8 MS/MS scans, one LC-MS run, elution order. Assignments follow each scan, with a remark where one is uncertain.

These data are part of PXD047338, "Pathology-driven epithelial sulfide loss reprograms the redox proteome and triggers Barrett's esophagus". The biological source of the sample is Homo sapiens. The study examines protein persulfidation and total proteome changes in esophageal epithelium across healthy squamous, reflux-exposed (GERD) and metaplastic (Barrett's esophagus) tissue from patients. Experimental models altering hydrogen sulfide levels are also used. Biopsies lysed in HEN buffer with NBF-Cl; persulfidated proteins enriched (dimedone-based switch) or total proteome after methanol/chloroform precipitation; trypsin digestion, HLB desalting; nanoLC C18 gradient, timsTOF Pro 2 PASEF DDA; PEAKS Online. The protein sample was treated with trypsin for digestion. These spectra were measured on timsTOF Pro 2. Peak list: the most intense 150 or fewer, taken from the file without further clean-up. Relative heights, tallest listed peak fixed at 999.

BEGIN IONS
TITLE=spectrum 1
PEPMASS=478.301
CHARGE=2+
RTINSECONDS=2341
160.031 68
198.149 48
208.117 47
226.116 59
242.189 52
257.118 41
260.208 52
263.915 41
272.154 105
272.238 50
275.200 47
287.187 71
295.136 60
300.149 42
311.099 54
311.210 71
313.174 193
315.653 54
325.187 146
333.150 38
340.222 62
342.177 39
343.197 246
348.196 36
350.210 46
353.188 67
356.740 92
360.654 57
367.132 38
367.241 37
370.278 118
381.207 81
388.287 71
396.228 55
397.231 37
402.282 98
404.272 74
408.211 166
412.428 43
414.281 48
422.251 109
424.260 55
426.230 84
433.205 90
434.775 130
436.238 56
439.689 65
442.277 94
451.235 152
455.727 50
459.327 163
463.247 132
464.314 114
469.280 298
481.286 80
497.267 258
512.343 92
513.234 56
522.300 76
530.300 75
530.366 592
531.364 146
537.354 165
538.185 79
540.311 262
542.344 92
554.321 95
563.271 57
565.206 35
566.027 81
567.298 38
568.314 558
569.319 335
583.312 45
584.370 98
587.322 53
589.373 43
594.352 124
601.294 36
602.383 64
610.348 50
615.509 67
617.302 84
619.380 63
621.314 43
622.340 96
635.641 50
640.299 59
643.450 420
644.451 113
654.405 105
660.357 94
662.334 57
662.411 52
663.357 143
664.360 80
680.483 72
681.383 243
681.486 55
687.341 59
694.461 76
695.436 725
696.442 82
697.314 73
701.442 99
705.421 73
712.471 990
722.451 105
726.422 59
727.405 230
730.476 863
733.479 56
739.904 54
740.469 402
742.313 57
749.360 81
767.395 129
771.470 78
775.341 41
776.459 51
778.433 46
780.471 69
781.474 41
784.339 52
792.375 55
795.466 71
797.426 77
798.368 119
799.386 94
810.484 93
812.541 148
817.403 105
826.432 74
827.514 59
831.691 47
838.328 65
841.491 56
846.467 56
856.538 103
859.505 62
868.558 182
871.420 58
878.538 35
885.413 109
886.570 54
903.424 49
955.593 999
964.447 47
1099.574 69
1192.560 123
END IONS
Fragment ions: 388.29 -> y3 +LKK, 459.33 -> y4 +A, 530.37 -> y5 +A, 643.45 -> y6 +L, 712.47 -> y7 +S(-h2o), 356.74 -> y7^2, 868.56 -> y9 +GV, 434.78 -> y9^2, 426.23 -> b5, 497.27 -> b6 +A, 568.31 -> b7 +A, 681.38 -> b8 +L, 370.28 -> y3-H2O, 694.46 -> y7-H2O, 695.44 -> y7-NH3, 226.12 -> b3-H2O, 295.14 -> b4-H2O, 540.31 -> a7, 955.59 -> precursor, 325.19 -> int S(-h2o)LAA, 569.32 -> b7 isotope, 644.45 -> y6 isotope, 696.44 -> y7-NH3 isotope
Likeliest peptide: SGVS(-h2o)LAALKK
Probability correct: 85%
Other candidates: anything else (confidence 15%)

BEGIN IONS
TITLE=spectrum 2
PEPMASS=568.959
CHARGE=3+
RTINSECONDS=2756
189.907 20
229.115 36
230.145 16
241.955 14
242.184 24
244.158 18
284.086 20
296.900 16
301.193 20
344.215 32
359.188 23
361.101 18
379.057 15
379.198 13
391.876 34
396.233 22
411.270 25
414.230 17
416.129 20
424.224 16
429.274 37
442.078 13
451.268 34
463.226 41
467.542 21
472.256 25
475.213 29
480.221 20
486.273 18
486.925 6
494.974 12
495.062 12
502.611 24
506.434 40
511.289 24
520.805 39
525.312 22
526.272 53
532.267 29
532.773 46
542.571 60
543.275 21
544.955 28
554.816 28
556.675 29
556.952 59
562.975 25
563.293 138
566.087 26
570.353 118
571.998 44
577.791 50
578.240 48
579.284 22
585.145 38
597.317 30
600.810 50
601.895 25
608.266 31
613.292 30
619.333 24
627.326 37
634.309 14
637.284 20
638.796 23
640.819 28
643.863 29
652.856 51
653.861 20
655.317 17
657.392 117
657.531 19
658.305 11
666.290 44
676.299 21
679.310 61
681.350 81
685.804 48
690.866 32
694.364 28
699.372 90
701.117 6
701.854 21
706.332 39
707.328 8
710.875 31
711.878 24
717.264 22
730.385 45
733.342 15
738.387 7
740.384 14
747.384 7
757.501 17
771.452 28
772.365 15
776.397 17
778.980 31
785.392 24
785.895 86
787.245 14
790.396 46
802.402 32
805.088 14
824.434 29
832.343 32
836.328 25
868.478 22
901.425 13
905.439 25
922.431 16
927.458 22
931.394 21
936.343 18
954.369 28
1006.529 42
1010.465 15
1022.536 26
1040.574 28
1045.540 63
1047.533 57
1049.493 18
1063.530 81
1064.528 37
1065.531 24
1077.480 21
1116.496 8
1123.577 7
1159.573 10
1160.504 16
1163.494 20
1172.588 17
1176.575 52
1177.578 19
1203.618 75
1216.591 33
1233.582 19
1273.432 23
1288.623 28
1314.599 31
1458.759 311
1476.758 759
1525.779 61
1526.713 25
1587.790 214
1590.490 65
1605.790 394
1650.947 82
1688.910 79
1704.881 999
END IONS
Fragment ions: 429.27 -> y4, 681.35 -> y6 +D(al)I, 1006.53 -> y9 +PEV, 1063.53 -> y10 +G, 532.27 -> y10^2, 652.86 -> y12^2 +LK, 1476.76 -> y14 +GD, 1605.79 -> y15 +E, 229.12 -> b2 +VE, 699.37 -> b7, 463.23 -> b9^2 +PE, 1163.49 -> b11 +VD(al), 638.80 -> b12^2 +I, 411.27 -> y4-H2O, 1045.54 -> y10-H2O, 643.86 -> y12-H2O^2, 701.85 -> y13-NH3^2, 1458.76 -> y14-H2O, 730.39 -> y14-NH3^2, 1587.79 -> y15-H2O, 563.29 -> precursor-NH3^3, 414.23 -> int GDLK, 706.33 -> int PEVD(al)IK, 1064.53 -> y10 isotope, 1065.53 -> y10 2nd isotope
Likeliest peptide: VEGDLKGPEVDIKGPK, carrying an aluminium ion in place of three protons (+23.958 Da) at an undetermined site
Probability correct: 45%
Other candidates: VEGDLKGPEVDLKGPK, carrying an aluminium ion in place of three protons (+23.958 Da) at an undetermined site (confidence 45%)
I/L variants: identical fragment masses.

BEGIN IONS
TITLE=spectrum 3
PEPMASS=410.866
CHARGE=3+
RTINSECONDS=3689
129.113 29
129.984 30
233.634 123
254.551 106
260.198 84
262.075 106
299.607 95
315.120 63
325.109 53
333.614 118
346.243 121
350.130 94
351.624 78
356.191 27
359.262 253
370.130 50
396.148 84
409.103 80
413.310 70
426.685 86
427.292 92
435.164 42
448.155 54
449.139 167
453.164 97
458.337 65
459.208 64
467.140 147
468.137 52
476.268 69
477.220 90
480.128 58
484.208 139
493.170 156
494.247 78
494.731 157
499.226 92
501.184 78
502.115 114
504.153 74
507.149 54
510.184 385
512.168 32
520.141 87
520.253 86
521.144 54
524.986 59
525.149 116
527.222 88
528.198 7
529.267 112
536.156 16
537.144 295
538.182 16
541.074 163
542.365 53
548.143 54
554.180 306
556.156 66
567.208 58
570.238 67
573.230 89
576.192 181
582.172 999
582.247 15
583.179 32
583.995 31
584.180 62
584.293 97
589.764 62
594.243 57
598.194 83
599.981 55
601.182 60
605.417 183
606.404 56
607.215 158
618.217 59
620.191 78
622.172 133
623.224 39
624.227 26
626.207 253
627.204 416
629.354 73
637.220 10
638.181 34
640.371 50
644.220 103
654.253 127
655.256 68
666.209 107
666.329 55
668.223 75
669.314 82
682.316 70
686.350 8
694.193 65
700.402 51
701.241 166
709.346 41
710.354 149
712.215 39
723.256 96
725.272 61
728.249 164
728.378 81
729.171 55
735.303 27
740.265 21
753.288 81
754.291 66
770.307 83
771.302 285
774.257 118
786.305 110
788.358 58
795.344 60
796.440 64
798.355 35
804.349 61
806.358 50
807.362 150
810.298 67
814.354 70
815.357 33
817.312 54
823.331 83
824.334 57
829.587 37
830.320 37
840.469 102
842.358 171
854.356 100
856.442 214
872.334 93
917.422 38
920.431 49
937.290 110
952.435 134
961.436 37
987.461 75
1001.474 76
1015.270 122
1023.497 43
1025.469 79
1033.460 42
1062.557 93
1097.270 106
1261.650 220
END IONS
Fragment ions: none made
Likeliest peptide: no peptide assigned

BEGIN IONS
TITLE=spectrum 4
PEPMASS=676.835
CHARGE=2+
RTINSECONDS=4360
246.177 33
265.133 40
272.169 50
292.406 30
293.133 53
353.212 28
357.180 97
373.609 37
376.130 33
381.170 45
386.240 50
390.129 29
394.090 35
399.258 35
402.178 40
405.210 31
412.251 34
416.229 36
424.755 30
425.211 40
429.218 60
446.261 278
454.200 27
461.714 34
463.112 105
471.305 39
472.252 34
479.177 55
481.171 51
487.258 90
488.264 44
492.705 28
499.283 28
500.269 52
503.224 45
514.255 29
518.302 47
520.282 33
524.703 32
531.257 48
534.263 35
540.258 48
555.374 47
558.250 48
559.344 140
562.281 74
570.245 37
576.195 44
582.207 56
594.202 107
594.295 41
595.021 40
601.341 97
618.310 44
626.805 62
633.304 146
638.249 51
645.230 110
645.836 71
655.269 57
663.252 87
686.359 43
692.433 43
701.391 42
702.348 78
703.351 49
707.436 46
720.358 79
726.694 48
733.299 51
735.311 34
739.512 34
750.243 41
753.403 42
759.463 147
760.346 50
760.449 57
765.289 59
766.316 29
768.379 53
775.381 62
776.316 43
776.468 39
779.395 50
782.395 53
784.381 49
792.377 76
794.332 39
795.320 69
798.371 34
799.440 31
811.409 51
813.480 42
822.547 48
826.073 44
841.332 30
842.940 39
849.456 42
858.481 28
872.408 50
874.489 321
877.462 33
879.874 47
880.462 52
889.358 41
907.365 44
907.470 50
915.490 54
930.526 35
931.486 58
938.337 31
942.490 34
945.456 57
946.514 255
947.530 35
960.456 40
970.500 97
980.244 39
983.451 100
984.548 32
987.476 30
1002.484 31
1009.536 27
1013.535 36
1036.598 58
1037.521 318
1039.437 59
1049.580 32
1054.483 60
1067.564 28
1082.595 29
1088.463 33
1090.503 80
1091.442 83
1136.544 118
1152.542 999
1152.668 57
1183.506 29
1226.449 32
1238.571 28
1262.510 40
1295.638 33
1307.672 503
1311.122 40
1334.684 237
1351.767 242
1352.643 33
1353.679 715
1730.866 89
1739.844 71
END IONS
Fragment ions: 246.18 -> y2 +VK, 446.26 -> y4 +AE, 559.34 -> y5 +I, 759.46 -> y7 +SI, 874.49 -> y8 +D, 1037.52 -> y9 +M(diox), 1152.54 -> y10 +D, 479.18 -> b4, 594.20 -> b5 +D, 794.33 -> b7 +SI, 576.20 -> b5-H2O, 776.32 -> b7-H2O, 394.09 -> int DM(diox)D
Likeliest peptide: SLDM(diox)DSIIAEVK
Probability correct: 90%

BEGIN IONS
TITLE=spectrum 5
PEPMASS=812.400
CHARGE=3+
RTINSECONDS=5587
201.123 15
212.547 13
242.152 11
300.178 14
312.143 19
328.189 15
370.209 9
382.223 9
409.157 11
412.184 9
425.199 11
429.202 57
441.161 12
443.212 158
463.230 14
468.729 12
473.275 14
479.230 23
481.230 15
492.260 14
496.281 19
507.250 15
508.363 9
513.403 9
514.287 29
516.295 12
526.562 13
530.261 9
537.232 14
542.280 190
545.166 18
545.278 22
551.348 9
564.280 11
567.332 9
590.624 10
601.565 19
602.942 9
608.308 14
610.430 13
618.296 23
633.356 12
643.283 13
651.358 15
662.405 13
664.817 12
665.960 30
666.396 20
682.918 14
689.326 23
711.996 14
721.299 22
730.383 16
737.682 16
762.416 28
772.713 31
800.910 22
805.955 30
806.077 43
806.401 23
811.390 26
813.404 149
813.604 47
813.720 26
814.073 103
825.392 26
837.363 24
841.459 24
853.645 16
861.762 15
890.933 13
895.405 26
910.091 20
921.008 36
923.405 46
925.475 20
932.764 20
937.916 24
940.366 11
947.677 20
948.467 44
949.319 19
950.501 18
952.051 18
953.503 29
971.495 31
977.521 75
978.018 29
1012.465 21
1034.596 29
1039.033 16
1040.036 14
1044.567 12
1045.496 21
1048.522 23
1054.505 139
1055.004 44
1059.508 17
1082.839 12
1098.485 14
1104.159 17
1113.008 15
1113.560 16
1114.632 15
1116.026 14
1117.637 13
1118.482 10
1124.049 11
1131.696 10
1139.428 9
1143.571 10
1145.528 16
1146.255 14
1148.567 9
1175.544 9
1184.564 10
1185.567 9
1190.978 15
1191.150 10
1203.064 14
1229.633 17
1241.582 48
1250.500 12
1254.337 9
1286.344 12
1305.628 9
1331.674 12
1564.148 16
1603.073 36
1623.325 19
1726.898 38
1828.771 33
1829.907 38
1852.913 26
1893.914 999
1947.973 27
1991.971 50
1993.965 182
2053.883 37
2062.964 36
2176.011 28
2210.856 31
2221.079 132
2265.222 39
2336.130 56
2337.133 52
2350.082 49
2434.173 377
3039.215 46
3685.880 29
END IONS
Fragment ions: none made
Likeliest peptide: no peptide assigned

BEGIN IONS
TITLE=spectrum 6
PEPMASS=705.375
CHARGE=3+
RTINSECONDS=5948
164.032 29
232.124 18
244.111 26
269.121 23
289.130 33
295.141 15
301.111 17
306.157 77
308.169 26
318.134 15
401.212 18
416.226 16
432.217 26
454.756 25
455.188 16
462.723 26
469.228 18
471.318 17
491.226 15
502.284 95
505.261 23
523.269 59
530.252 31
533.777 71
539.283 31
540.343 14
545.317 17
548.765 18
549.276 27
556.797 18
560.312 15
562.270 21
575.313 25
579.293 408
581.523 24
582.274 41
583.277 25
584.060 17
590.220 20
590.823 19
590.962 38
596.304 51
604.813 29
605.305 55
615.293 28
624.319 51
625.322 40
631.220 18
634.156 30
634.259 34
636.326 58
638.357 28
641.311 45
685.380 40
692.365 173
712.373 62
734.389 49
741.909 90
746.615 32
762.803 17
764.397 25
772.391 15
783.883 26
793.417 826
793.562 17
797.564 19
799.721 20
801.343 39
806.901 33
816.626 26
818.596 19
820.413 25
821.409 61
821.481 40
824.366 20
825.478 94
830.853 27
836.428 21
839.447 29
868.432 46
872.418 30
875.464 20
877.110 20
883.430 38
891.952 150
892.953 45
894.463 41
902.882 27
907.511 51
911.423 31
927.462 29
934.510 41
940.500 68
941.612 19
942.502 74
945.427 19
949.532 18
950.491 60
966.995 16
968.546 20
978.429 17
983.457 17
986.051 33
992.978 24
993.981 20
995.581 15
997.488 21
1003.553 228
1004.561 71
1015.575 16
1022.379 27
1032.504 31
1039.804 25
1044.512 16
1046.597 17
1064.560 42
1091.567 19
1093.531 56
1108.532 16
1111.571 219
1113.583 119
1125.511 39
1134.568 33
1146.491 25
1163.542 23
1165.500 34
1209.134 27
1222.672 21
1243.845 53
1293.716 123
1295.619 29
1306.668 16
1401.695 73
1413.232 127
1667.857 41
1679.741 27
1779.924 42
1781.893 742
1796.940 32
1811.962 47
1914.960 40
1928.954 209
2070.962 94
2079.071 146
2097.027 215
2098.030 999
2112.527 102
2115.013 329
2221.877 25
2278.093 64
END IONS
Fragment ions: 432.22 -> y3 +QER, 579.29 -> y4 +F, 692.37 -> y5 +I, 793.42 -> y6 +T, 1003.55 -> y8 +PI, 502.28 -> y8^2, 825.48 -> b8, 940.50 -> b9 +N(deam), 1111.57 -> b11 +GN, 604.81 -> b12^2 +P, 636.33 -> y11-H2O^2, 596.30 -> b6-NH3, 269.12 -> int GNP, 301.11 -> int ENG, 1004.56 -> y8 isotope
Likeliest peptide: AENGKLVIN(deam)GNPITIFQER
Probability correct: 85%
Other candidates: anything else (confidence 15%)

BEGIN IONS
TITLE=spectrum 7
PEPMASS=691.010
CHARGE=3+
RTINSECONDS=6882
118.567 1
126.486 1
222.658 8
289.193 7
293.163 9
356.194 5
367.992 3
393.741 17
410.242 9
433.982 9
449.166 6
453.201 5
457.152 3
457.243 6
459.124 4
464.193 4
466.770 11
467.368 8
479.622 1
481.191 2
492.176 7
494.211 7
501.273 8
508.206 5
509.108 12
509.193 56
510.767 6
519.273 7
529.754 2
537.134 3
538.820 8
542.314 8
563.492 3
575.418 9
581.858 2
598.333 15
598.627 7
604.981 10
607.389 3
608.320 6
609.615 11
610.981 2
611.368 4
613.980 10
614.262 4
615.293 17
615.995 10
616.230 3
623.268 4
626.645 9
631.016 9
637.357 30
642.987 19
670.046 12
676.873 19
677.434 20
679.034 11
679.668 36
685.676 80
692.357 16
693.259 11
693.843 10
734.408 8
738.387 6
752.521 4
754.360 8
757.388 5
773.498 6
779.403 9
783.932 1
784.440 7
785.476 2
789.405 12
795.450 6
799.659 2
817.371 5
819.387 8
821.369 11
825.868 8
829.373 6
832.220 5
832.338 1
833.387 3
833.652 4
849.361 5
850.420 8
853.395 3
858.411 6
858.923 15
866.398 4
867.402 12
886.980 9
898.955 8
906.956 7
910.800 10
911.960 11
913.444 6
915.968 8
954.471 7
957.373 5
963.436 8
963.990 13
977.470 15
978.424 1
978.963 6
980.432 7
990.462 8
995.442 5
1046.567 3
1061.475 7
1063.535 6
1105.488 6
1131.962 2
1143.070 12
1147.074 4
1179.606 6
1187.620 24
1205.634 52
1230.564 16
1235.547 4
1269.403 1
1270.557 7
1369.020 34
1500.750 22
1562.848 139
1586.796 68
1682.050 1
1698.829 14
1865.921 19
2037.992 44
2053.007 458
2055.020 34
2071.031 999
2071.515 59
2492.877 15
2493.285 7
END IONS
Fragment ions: 222.66 -> y3^2 +LRR, 785.48 -> y6 +INN, 1205.63 -> y9 +EQY, 1562.85 -> y12 +PLF, 858.41 -> y13^2 +E(al), 356.19 -> b3 +QNL, 509.19 -> b4 +E(al), 866.40 -> b7 +PLF, 995.44 -> b8 +E, 1187.62 -> y9-H2O, 1698.83 -> y13-NH3, 492.18 -> b4-NH3, 849.36 -> b7-NH3, 978.42 -> b8-NH3, 1105.49 -> b9-H2O, 2071.03 -> precursor
Likeliest peptide: QNLEPLFEQYINNLRR and an aluminium ion in place of three protons (+23.958 Da), position not fixed by the fragments
Probability correct: 40%
Other candidates: anything else (confidence 60%)

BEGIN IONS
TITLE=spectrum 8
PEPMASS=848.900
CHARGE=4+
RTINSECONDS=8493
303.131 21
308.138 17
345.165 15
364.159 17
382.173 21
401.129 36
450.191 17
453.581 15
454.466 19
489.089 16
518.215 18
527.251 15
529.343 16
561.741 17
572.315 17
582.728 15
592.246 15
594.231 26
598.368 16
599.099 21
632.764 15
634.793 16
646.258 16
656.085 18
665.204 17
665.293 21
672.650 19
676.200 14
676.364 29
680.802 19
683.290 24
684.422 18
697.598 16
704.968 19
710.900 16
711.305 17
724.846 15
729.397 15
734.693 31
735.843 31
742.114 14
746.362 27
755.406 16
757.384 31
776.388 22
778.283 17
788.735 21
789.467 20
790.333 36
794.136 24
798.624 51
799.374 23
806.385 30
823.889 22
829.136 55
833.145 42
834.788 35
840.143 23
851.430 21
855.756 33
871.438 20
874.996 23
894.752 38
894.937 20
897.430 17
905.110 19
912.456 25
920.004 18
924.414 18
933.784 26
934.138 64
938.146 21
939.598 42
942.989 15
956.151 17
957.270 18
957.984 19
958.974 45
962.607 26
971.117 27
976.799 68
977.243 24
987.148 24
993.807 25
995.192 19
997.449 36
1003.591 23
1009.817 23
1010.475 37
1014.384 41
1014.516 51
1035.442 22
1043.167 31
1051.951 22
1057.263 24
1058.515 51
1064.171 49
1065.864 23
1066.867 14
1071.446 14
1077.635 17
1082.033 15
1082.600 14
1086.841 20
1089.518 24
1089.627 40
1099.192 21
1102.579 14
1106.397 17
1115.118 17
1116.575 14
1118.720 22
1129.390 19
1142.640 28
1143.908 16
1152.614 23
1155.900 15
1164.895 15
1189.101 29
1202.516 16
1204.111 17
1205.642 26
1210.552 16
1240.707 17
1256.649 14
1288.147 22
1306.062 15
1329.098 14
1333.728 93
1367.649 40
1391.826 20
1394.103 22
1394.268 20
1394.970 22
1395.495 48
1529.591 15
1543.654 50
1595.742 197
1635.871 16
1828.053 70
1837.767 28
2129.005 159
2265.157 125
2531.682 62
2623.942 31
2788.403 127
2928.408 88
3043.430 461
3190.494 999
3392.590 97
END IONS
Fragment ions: 529.34 -> y4, 789.47 -> y6 +IM(ox), 1003.59 -> y8 +TL, 1205.64 -> y10 +DS, 1333.73 -> y11 +K, 957.98 -> y16^2, 1014.52 -> y17^2 +L, 855.76 -> y22^3, 933.78 -> y24^3 +AM(diox), 2928.41 -> y25 +E, 976.80 -> y25^3, 3043.43 -> y26 +D, 3190.49 -> y27 +F, 1595.74 -> y27^2, 1064.17 -> y27^3, 594.23 -> b5, 1014.38 -> b9, 632.76 -> b11^2 +LH, 683.29 -> b12^2 +T, 939.60 -> y8-CH4SO, 3392.59 -> precursor
Likeliest peptide: TTFDEAM(diox)ADLHTLSEDSYKDSTLIM(ox)QLLR
Probability correct: 35%
Other candidates: anything else (confidence 65%)